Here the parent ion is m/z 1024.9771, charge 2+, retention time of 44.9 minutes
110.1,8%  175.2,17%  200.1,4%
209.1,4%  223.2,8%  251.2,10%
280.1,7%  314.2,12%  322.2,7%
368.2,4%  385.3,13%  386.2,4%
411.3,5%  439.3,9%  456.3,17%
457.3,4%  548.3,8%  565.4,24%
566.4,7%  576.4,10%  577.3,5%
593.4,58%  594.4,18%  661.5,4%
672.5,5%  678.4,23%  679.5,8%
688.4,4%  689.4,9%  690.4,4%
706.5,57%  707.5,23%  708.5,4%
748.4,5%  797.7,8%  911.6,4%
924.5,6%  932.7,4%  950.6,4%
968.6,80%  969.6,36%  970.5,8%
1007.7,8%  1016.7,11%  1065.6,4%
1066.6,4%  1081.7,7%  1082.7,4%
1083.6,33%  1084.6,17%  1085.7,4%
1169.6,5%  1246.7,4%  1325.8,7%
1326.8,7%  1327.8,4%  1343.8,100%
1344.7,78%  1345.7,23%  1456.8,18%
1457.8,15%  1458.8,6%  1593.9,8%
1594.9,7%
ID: NAQAAHLPYN(deam)GYGGGSLSDR
ID confidence: 0.99
Other contenders: none
Mods: deamidation on N10
Elemental formula: C87H129N27O31
Calculated monoisotopic mass: 2047.9348 Da
Precursor error: +2.4 ppm
Explained intensity: 82%
Backbone bonds with an ion: 12 of 19
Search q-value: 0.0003
From protein: Uncharacterized protein (TGME49_263320, A0A125YZ15)
Protein's organism: Toxoplasma gondii
Observed mass: 2047.940 Da
Residues the ladder does not order: N1-A2, G13-D19
Labelled peaks:
110.1,8%(H immonium)  175.2,17%(y1)  200.1,4%(unknown)
209.1,4%(unknown)  223.2,8%(unknown)  251.2,10%(unknown)
280.1,7%(unknown)  314.2,12%(b3)  322.2,7%(unknown)
368.2,4%(b4-17)  385.3,13%(b4)  386.2,4%(b4 13C)
411.3,5%(unknown)  439.3,9%(b5-17)  456.3,17%(b5)
457.3,4%(b5 13C)  548.3,8%(unknown)  565.4,24%(a6)
566.4,7%(unknown)  576.4,10%(b6-17)  577.3,5%(unknown)
593.4,58%(b6)  594.4,18%(b6 13C)  661.5,4%(unknown)
672.5,5%(y13^2)  678.4,23%(a7)  679.5,8%(unknown)
688.4,4%(b7-18)  689.4,9%(b7-17)  690.4,4%(b7-17 13C)
706.5,57%(b7)  707.5,23%(b7 13C)  708.5,4%(unknown)
748.4,5%(y8)  797.7,8%(y15^2)  911.6,4%(y9)
924.5,6%(unknown)  932.7,4%(y18^2)  950.6,4%(y10-18)
968.6,80%(y10)  969.6,36%(y10 13C)  970.5,8%(unknown)
1007.7,8%(unknown)  1016.7,11%(unknown)  1065.6,4%(y11-18)
1066.6,4%(y11-17)  1081.7,7%(b10)  1082.7,4%(b10 13C)
1083.6,33%(y11)  1084.6,17%(y11 13C)  1085.7,4%(unknown)
1169.6,5%(unknown)  1246.7,4%(y12)  1325.8,7%(unknown)
1326.8,7%(unknown)  1327.8,4%(unknown)  1343.8,100%(y13)
1344.7,78%(y13 13C)  1345.7,23%(unknown)  1456.8,18%(y14)
1457.8,15%(y14 13C)  1458.8,6%(unknown)  1593.9,8%(y15)
1594.9,7%(y15 13C)

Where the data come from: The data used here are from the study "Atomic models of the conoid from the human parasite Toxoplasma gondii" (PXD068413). Species sampled: Toxoplasma gondii. Peptides were generated by digestion with trypsin. Instrument for these spectra: Orbitrap Eclipse. Expect fragment mass errors of up to 0.5 m/z.